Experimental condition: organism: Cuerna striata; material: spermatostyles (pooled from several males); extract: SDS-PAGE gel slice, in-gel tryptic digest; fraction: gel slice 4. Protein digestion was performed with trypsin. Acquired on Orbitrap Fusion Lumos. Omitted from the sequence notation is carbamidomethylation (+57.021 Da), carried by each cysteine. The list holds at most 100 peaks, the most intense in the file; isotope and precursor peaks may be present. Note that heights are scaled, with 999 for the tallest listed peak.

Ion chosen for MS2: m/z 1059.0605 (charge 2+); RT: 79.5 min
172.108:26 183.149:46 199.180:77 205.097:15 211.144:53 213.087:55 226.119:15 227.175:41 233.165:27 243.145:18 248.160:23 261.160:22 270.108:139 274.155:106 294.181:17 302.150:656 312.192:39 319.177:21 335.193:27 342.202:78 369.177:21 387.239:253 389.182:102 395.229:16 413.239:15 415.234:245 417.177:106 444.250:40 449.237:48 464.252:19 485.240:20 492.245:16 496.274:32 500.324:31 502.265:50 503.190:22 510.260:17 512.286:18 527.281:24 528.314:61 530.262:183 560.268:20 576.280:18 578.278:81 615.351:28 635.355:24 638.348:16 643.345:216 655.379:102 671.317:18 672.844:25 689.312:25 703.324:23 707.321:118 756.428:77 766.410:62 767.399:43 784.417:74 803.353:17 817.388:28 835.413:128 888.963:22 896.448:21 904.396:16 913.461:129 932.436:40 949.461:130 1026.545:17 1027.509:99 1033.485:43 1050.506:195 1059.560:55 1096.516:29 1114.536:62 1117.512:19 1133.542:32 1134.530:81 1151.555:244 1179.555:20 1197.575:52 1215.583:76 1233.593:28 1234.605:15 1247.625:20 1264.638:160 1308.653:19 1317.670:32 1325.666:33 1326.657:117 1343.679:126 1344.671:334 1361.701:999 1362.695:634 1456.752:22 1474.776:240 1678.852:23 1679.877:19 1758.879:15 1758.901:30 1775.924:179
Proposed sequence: ILDPGFLPLTTNKEENSTK
Estimated confidence: 99%
Not ruled out: none close
Modified residues: none; Chemical formula: C94H153N23O32; Calculated mass: 2116.1052 Da; Error: +0.6 ppm; Explained intensity: 73%; Source protein: Uncharacterized protein (g.6044, A0A1B6GKF2); Position in protein: 107-125; Observed mass: 2116.106 Da; Residues the ladder does not order: T18-K19
Assignments: 248.160 y2; 335.193 y3; 449.237 y4; 578.278 y5; 707.321 y6; 835.413 y7; 949.461 y8; 1050.506 y9; 1151.555 y10; 576.280 y10++; 1264.638 y11; 1361.701 y12; 1474.776 y13; 1678.852 y15; 1775.924 y16; 227.175 b2; 342.202 b3; 496.274 b5; 643.345 b6; 756.428 b7; 560.268 y5-H2O; 689.312 y6-H2O; 932.436 y8-NH3; 1033.485 y9-NH3; 1133.542 y10-H2O; 1134.530 y10-NH3; 1343.679 y12-H2O; 1344.671 y12-NH3; 1456.752 y13-H2O; 1758.901 y16-NH3; 199.180 a2; 615.351 a6; 183.149 int LP-CO; 205.097 int GF; 211.144 int LP; 213.087 int DP; 233.165 int FL-CO; 243.145 int NK; 261.160 int FL; 270.108 int DPG; 294.181 int PLT-H2O; 302.150 int PGF; 312.192 int PLT; 413.239 int PLTT; 415.234 int PGFL; 417.177 int DPGF; 512.286 int PGFLP; 527.281 int PLTTN; 655.379 int PLTTNK; 1362.695 y12 13C